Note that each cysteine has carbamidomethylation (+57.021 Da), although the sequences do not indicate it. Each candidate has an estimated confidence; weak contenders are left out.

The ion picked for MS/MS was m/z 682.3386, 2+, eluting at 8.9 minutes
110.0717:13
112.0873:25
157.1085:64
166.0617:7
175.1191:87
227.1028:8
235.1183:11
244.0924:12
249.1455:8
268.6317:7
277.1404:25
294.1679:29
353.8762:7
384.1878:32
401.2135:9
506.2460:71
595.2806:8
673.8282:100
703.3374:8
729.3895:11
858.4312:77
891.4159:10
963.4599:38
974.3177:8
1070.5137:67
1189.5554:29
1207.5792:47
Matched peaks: 175.1191 y1, 401.2135 y3, 729.3895 y6, 858.4312 y7, 1070.5137 y9, 1207.5792 y10, 294.1679 b2, 506.2460 b4, 963.4599 b8, 1189.5554 b10, 595.2806 b10^2, 157.1085 y1-H2O, 384.1878 y3-NH3, 277.1404 b2-NH3, 673.8282 p-NH3^2, 227.1028 int PE, 235.1183 int HP, 110.0717 imm H, 112.0873 imm R-NH3
Top hit: RHPDELSQPER
Chance of being right: 0.99
Explained intensity: 92%
Bond coverage: 6 of 10
Protein: Transcription termination/antitermination protein NusA (nusA, Q1DAM8)
Residues: 468-478
Taxon: Myxococcus xanthus

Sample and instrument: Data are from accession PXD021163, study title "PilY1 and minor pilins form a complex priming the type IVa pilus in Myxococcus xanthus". Taxon: Myxococcus xanthus DK 1622. Sample details: strain: DK1622 derivative. Enzyme used for proteolysis: trypsin. Analysis was carried out on Q Exactive.